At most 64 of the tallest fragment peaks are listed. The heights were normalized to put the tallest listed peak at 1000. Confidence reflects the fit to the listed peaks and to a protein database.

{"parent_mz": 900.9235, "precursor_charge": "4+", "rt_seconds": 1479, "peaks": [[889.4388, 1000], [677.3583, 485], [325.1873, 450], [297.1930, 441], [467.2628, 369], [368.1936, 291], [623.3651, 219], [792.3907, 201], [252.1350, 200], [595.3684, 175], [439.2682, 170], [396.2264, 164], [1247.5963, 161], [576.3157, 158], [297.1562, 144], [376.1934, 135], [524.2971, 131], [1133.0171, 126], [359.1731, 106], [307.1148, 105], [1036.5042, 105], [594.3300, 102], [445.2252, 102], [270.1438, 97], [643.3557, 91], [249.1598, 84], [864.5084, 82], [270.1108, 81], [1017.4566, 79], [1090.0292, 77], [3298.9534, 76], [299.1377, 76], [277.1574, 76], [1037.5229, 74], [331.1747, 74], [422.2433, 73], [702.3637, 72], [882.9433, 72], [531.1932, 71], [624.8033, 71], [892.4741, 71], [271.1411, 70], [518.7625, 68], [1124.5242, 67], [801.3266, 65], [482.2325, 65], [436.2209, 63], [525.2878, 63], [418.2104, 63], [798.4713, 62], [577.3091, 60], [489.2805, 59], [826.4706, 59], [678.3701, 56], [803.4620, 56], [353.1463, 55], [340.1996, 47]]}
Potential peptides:
1) AAPGAVPTAPDGM(ox)NASGSEGREAGVSPNFPDTSLSNR (90%)
Modifications: oxidation on M13
Molecular formula: C148H234N46O57S
Precursor error: +2.8 ppm
Matched intensity: 59%
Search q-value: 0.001
From protein: Peptidoglycan-associated protein (pal, A0A0K2GHI3)
Position in protein: 46-82
Organism: Nitrospira moscoviensis
Order not shown by the fragments: A1-G4, P7-S26, P27-N28, S35-R37
Identified fragments: {"252.1350": "int(PTA-H2O)", "270.1108": "int(PDG)", "270.1438": "int(PTA)", "297.1562": "b4+", "299.1377": "int(SPN)", "325.1873": "int(PGAV)", "340.1996": "a5+", "359.1731": "y3-NH3+", "368.1936": "b5+", "376.1934": "y3+", "422.2433": "int(PGAVP)", "436.2209": "y8-H2O++", "439.2682": "a6+", "445.2252": "y8++", "467.2628": "b6+", "489.2805": "y4+", "518.7625": "y9++", "576.3157": "y5+", "677.3583": "y6+", "792.3907": "y7+", "889.4388": "y8+", "1036.5042": "y9+", "1247.5963": "y11+"}

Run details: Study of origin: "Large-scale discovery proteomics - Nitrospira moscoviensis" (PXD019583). Biological source: Nitrospira moscoviensis. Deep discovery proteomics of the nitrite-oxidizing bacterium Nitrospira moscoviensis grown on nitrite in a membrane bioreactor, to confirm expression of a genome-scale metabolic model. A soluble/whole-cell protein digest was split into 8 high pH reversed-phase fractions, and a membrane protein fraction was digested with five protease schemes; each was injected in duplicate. Digestion enzyme: trypsin. MS used: Q Exactive.